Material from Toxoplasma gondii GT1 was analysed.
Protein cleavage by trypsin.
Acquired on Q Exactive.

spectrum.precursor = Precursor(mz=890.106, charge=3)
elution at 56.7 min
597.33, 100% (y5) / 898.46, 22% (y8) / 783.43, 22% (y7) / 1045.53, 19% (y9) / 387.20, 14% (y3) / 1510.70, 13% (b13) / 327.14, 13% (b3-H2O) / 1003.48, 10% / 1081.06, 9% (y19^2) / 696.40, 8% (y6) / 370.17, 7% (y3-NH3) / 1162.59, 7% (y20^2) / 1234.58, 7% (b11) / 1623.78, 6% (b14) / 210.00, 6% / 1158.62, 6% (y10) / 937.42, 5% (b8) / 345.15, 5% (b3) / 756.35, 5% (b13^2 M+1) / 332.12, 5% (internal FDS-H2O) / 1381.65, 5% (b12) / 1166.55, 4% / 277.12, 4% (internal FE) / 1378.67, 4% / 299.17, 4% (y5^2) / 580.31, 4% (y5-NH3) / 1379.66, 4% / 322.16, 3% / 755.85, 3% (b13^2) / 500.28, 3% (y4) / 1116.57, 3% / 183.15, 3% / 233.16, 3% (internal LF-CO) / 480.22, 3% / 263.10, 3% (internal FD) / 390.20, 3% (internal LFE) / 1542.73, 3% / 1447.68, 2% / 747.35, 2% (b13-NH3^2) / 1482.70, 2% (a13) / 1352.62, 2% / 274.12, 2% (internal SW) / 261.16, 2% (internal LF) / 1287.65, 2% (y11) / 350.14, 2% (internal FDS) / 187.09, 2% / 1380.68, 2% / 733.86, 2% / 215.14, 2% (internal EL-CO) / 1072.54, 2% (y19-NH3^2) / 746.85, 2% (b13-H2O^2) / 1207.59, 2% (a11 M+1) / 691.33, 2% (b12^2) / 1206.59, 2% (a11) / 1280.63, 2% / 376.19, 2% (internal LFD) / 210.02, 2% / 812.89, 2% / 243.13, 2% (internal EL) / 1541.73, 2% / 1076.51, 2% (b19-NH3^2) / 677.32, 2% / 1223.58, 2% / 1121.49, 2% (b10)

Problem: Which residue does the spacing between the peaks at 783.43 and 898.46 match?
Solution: The interval measures 115.03 and matches aspartate (D), residue mass 115.03.

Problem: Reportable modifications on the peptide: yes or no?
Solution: No, none.

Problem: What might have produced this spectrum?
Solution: ASWYGTDRPSLFELFDSVPLPDR (almost certain, 99%)

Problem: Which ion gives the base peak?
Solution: m/z 597.33 is identified as y5, representing the last 5 residues (PLPDR), charge 1+.

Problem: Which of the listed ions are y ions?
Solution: y3, y4, y5, y6, y7, y8, y9, y10, y11, y19 and y20.

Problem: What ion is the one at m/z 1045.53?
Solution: m/z 1045.53 is due to y9, that is, the last 9 residues (FDSVPLPDR), charge 1+.